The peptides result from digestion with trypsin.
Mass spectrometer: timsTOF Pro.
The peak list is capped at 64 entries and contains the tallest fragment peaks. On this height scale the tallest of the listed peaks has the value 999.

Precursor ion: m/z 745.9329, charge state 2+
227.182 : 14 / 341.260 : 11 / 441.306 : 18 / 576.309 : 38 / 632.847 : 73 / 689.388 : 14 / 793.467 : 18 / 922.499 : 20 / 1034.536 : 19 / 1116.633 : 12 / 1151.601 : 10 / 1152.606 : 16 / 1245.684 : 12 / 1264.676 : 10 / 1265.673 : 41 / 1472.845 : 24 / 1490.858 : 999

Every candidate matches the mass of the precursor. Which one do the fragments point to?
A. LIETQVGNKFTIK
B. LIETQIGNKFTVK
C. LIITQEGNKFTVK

C.

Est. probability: 99%
Interpreted peaks: b4 (441.306) | y10 2+ (576.309) | y11 2+ (632.847) | y12 2+ (689.388) | y7 (793.467) | y8 (922.499) | y10 (1151.601) | b11 (1245.684) | y11 (1264.676) | precursor (1490.858)